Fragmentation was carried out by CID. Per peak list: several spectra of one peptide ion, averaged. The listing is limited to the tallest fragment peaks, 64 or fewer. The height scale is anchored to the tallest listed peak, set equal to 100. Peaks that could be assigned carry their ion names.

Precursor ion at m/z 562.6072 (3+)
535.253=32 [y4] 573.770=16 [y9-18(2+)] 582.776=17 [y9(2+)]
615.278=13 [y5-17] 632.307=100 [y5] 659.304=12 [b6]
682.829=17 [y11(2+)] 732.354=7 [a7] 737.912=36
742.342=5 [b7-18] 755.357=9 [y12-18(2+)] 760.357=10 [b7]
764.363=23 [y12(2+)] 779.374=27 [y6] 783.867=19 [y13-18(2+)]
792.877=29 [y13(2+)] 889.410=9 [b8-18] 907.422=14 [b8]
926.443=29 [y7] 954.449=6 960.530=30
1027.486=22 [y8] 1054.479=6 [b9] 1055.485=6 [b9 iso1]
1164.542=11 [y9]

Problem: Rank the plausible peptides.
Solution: TGYSIHTFFPSSWR
Confidence: very strong, 99%
Also possible: -

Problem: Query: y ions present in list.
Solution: y4, y5, y6, y7, y8, y9, y11, y12 and y13.

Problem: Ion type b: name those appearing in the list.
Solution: b6, b7, b8 and b9.